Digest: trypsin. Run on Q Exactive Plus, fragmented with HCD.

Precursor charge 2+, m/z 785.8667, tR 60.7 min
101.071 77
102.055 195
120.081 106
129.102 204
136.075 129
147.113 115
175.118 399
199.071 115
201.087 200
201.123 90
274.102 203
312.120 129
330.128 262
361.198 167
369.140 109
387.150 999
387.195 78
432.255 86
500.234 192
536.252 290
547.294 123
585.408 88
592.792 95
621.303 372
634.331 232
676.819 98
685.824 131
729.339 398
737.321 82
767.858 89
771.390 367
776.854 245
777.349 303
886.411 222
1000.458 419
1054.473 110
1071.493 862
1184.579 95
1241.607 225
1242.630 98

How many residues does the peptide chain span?
14 amino acid residues.

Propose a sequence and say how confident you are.
(ac)-ASEGIANDHSSVWR (confidence 99%)

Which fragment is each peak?
y1 +R = 175.118, y2 +W = 361.198, y4 +SV = 547.294, y5 +S = 634.331, y6 +H = 771.390, y7 +D = 886.411, y8 +N = 1000.458, y9 +A = 1071.493, y9++ = 536.252, y10 +I = 1184.579, y10++ = 592.792, y11 +G = 1241.607, y11++ = 621.303, y12++ +E = 685.824, y13++ +S = 729.339, b2 +(ac)-AS = 201.087, b3 +E = 330.128, b4 +G = 387.150, b5 +I = 500.234, y9-NH3 = 1054.473, y12-H2O++ = 676.819, b3-H2O = 312.120, b4-H2O = 369.140, precursor-H2O++ = 776.854, precursor-NH3++ = 777.349, internal SEG = 274.102, immonium E = 102.055

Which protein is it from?
Alpha/beta hydrolase fold-3 domain-containing protein (AXG93_2139s1100, A0A176WK79), residues 176 to 189.